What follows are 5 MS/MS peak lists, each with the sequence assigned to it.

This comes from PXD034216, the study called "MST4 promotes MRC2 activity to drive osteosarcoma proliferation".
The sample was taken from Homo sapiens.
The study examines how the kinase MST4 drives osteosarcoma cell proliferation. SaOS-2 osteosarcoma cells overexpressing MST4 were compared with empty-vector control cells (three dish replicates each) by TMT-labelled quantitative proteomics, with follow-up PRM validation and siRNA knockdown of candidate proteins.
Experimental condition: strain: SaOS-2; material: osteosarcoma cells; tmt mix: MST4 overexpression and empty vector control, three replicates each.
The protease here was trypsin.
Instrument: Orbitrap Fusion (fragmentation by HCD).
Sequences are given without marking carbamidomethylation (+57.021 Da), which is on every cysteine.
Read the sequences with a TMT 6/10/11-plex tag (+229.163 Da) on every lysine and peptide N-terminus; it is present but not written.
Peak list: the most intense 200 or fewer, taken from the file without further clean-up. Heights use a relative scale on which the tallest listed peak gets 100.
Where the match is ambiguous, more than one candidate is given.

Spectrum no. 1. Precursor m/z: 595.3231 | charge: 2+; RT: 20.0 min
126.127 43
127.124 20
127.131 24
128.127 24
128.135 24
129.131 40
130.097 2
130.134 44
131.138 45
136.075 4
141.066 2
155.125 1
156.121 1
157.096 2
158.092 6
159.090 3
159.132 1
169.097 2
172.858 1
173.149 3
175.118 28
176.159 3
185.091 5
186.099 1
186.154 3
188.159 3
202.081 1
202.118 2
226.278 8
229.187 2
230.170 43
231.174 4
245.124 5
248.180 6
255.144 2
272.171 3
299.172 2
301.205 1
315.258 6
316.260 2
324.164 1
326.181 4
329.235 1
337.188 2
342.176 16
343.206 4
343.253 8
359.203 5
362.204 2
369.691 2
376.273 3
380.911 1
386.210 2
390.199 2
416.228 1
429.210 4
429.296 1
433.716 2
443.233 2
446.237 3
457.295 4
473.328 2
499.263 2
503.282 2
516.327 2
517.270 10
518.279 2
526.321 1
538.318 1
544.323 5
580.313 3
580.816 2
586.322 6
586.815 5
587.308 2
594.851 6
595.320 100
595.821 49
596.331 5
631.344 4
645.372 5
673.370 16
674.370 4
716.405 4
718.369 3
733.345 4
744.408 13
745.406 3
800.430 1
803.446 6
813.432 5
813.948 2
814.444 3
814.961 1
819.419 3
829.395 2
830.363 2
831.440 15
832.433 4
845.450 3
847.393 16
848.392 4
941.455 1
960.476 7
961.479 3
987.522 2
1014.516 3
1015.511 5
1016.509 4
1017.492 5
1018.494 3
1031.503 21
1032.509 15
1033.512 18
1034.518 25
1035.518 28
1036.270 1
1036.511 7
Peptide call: LNSEASPSR
ID confidence: 99%
Mods: only the fixed ones
Chemical formula: C46[13C]4H85N14[15N]O18
Backbone bonds with an ion: 7 of 8
Protein: Chromatin assembly factor 1 subunit A (CHAF1A, Q13111)
Order not shown by the fragments: P7-S8
Explained peaks: 175.118 y1, 359.203 y3, 446.237 y4, 517.270 y5, 733.345 y7, 847.393 y8, 343.253 b1, 457.295 b2, 544.323 b3, 673.370 b4, 744.408 b5, 831.440 b6, 1015.511 b8, 158.092 y1-NH3, 245.124 y2-NH3, 342.176 y3-NH3, 429.210 y4-NH3, 499.263 y5-H2O, 830.363 y8-NH3, 526.321 b3-H2O, 813.432 b6-H2O, 315.258 a1, 429.296 a2, 516.327 a3, 645.372 a4, 803.446 a6, 987.522 a8, 586.322 parent-H2O++, 586.815 parent-NH3++, 595.320 parent++, 157.096 int. SP-CO, 185.091 int. SP, 202.081 int. NS, 230.170 cleaved tag, 126.127 tag reporter, 127.124 tag reporter, 127.131 tag reporter, 128.127 tag reporter, 128.135 tag reporter, 129.131 tag reporter, 130.134 tag reporter, 131.138 tag reporter, 231.174 cleaved tag isotope, 316.260 a1 isotope, 595.821 parent++ isotope, 674.370 b4 isotope, 745.406 b5 isotope, 848.392 y8 isotope, 1016.509 b8 isotope

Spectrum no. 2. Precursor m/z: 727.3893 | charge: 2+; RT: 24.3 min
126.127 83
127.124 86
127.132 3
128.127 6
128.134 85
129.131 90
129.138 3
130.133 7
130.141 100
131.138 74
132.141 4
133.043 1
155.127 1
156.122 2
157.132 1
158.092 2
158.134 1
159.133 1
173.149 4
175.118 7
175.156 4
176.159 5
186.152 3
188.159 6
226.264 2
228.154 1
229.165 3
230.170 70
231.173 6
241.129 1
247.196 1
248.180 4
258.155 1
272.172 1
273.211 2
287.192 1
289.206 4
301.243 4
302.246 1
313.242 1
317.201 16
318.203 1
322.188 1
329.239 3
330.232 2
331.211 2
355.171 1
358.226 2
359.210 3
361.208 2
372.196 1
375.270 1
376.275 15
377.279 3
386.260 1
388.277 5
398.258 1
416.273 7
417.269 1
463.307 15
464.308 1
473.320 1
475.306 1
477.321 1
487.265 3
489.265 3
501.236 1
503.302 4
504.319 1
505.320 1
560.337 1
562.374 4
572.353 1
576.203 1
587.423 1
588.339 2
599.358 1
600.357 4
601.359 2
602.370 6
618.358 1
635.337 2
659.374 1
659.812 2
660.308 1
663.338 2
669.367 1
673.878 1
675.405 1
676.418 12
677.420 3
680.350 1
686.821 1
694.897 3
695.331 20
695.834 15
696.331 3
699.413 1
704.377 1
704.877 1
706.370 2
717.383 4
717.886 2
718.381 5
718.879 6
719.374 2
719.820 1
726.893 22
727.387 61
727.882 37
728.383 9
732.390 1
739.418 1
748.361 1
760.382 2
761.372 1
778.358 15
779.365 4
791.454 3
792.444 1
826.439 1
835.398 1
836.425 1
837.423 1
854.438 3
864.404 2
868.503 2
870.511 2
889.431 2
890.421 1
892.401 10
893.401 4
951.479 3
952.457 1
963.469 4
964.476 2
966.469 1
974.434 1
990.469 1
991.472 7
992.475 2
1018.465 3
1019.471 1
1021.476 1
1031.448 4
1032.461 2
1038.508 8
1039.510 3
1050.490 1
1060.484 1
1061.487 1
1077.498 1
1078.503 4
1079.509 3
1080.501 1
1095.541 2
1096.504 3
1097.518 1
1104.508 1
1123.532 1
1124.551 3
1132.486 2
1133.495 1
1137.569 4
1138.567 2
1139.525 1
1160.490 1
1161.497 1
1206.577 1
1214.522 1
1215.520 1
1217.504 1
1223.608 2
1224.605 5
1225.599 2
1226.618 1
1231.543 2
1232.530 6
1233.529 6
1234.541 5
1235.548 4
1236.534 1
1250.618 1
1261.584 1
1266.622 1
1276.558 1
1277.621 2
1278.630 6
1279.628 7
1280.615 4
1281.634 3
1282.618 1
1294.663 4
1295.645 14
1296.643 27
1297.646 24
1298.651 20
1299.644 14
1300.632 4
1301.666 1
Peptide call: SVSCDNVSK
ID confidence: 99%
Mods: only the fixed ones
Chemical formula: C54[13C]8H106N14[15N]2O21S
Backbone bonds with an ion: 8 of 8
Protein: Integrator complex subunit 12 (INTS12, Q96CB8)
Order not shown by the fragments: none
Explained peaks: 376.275 y1, 463.307 y2, 562.374 y3, 676.418 y4, 791.454 y5, 951.479 y6, 1038.508 y7, 1137.569 y8, 317.201 b1, 416.273 b2, 503.302 b3, 663.338 b4, 778.358 b5, 892.401 b6, 991.472 b7, 1078.503 b8, 1021.476 y7-NH3, 398.258 b2-H2O, 974.434 b7-NH3, 1060.484 b8-H2O, 289.206 a1, 388.277 a2, 475.306 a3, 635.337 a4, 864.404 a6, 963.469 a7, 718.381 parent-H2O++, 718.879 parent-NH3++, 727.387 parent++, 133.043 imm(C(cam)), 230.170 cleaved tag, 126.127 tag reporter, 127.124 tag reporter, 127.132 tag reporter, 128.127 tag reporter, 128.134 tag reporter, 129.131 tag reporter, 129.138 tag reporter, 130.133 tag reporter, 130.141 tag reporter, 131.138 tag reporter, 132.141 tag reporter isotope, 231.173 cleaved tag isotope, 318.203 b1 isotope, 377.279 y1 isotope, 464.308 y2 isotope, 677.420 y4 isotope, 727.882 parent++ isotope, 728.383 parent++ 2nd isotope, 779.365 b5 isotope, 893.401 b6 isotope, 964.476 a7 isotope, 992.475 b7 isotope, 1039.510 y7 isotope, 1061.487 b8-H2O isotope, 1079.509 b8 isotope, 1138.567 y8 isotope

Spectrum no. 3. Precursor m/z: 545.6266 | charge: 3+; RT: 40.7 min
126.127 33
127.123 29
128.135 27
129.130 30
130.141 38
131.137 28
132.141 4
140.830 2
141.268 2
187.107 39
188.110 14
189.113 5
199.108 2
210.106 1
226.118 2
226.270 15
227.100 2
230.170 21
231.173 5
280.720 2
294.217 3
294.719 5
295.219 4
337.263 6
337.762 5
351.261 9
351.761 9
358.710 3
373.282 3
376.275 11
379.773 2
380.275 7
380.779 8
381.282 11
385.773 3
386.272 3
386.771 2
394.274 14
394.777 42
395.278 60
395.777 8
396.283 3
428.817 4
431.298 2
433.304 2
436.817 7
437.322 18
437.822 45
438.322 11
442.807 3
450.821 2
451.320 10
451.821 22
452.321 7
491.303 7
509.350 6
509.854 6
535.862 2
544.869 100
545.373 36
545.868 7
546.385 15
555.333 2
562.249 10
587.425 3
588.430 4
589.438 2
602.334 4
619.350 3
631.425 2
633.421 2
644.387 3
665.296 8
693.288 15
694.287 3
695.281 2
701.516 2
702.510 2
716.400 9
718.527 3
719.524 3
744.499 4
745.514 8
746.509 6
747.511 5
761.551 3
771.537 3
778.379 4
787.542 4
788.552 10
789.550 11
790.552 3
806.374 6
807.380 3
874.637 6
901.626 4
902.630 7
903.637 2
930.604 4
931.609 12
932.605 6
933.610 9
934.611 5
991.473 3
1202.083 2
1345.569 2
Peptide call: DCGMILPQDK
ID confidence: 90%
Mods: only the fixed ones
Chemical formula: C64[13C]8H121N15[15N]2O21S2
Backbone bonds with an ion: 6 of 9
Protein: Polyamine-transporting ATPase 13A3 (ATP13A3, Q9H7F0)
Order not shown by the fragments: D1-G3, P7-Q8
Explained peaks: 376.275 y1, 491.303 y2, 358.710 y4++, 562.249 b3, 693.288 b4, 806.374 b5, 602.334 y3-NH3, 665.296 a4, 778.379 a5, 230.170 cleaved tag, 126.127 tag reporter, 127.123 tag reporter, 128.135 tag reporter, 129.130 tag reporter, 130.141 tag reporter, 131.137 tag reporter, 132.141 tag reporter isotope, 231.173 cleaved tag isotope, 694.287 b4 isotope, 807.380 b5 isotope

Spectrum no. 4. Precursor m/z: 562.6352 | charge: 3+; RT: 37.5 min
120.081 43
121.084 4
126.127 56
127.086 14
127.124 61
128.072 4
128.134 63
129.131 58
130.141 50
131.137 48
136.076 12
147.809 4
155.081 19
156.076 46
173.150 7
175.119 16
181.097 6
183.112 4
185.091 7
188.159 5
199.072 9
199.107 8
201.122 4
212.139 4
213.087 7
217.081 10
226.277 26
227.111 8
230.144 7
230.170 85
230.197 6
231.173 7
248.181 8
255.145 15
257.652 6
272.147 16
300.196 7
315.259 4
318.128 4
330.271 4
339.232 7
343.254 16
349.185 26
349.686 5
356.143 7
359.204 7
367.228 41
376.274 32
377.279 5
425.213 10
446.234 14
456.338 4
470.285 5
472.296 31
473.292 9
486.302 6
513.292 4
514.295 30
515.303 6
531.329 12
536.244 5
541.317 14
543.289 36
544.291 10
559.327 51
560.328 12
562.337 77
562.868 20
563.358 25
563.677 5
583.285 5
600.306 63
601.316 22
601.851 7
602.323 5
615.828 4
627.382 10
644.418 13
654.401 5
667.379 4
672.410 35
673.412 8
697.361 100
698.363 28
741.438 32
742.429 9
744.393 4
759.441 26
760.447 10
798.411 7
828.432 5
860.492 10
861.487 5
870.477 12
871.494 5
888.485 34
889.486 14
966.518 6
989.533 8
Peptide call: LESLSETPGPSSPR
ID confidence: 99%
Mods: only the fixed ones
Chemical formula: C69[13C]4H121N18[15N]O26
Backbone bonds with an ion: 12 of 13
Protein: Rho guanine nucleotide exchange factor 5 (ARHGEF5, Q12774)
Order not shown by the fragments: S12-P13
Explained peaks: 175.119 y1, 359.204 y3, 446.234 y4, 543.289 y5, 272.147 y5++, 600.306 y6, 697.361 y7, 349.185 y7++, 798.411 y8, 343.254 b1, 472.296 b2, 559.327 b3, 672.410 b4, 759.441 b5, 888.485 b6, 989.533 b7, 255.145 y2-NH3, 583.285 y6-NH3, 541.317 b3-H2O, 654.401 b4-H2O, 741.438 b5-H2O, 870.477 b6-H2O, 315.259 a1, 531.329 a3, 644.418 a4, 860.492 a6, 127.086 int. PG-CO, 155.081 int. PG, 181.097 int. TP-H2O, 183.112 int. SL-H2O, 185.091 int. PS, 199.072 int. ES-H2O, 199.107 int. TP, 201.122 int. SL, 217.081 int. ES, 318.128 int. SET, 230.170 cleaved tag, 126.127 tag reporter, 127.124 tag reporter, 128.134 tag reporter, 129.131 tag reporter, 130.141 tag reporter, 131.137 tag reporter, 231.173 cleaved tag isotope, 349.686 y7++ isotope, 544.291 y5 isotope, 560.328 b3 isotope, 673.412 b4 isotope, 698.363 y7 isotope, 760.447 b5 isotope, 889.486 b6 isotope

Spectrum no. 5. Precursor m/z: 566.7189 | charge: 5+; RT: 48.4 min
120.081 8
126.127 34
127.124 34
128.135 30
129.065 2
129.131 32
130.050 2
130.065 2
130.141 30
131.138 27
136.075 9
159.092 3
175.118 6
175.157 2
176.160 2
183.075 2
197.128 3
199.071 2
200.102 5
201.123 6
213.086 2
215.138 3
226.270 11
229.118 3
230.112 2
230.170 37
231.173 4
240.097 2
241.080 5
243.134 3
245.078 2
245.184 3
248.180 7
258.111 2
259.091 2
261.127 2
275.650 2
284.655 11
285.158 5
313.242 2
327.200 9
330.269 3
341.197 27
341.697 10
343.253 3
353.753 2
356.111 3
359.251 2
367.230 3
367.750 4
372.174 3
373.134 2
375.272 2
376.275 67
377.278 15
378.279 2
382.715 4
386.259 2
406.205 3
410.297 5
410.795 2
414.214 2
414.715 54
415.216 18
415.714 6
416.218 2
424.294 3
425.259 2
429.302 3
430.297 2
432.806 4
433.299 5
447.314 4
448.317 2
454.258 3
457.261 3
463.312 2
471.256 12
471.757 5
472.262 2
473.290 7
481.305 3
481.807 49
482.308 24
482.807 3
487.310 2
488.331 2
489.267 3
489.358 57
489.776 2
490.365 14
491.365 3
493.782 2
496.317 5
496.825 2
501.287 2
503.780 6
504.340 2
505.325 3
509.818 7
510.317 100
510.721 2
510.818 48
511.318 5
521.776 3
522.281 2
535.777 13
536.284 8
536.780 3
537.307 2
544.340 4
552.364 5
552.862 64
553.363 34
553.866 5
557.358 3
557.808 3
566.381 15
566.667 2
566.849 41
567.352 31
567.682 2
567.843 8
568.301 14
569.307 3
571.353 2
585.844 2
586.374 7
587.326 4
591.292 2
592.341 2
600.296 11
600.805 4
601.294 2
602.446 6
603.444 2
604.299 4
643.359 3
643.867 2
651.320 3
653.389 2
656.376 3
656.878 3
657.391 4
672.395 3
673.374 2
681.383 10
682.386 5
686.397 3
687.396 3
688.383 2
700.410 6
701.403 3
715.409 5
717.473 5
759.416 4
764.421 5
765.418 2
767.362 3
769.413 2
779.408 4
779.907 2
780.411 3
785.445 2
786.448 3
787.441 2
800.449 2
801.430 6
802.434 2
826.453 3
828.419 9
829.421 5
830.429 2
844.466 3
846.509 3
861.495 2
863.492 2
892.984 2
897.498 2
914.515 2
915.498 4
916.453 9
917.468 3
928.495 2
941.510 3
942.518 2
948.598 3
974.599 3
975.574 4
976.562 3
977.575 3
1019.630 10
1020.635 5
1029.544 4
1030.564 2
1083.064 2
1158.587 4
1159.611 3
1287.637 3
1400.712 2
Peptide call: HSNLM[Oxidation]LEELDKAQEDILK
ID confidence: 99%
Mods: oxidation on M5
Chemical formula: C115[13C]12H212N27[15N]3O39S
Backbone bonds with an ion: 15 of 17
Protein: Band 4.1-like protein 2 (EPB41L2, O43491)
Order not shown by the fragments: L9-K11
Explained peaks: 376.275 y1, 489.358 y2, 245.184 y2++, 602.446 y3, 717.473 y4, 846.509 y5, 544.340 y10+++, 367.230 b1, 454.258 b2, 284.655 b3++, 681.383 b4, 341.197 b4++, 828.419 b5, 414.715 b5++, 941.510 b6, 471.256 b6++, 535.777 b7++, 600.296 b8++, 892.984 b11++, 928.495 b12++, 359.251 y1-NH3, 275.650 b3-H2O++, 764.421 b5-CH4SO, 406.205 b5-NH3++, 591.292 b8-H2O++, 653.389 a4, 372.174 int. LEE, 373.134 int. QED, 557.358 int. KAQ, 586.374 int. LDK, 686.397 int. KAQE, 230.170 cleaved tag, 126.127 tag reporter, 127.124 tag reporter, 128.135 tag reporter, 129.131 tag reporter, 130.141 tag reporter, 131.138 tag reporter, 231.173 cleaved tag isotope, 285.158 b3++ isotope, 341.697 b4++ isotope, 377.278 y1 isotope, 378.279 y1 2nd isotope, 415.216 b5++ isotope, 415.714 b5++ 2nd isotope, 416.218 b5++ 3rd isotope, 471.757 b6++ isotope, 472.262 b6++ 2nd isotope, 490.365 y2 isotope, 491.365 y2 2nd isotope, 536.284 b7++ isotope, 603.444 y3 isotope, 682.386 b4 isotope, 765.418 b5-CH4SO isotope, 829.421 b5 isotope, 830.429 b5 2nd isotope, 942.518 b6 isotope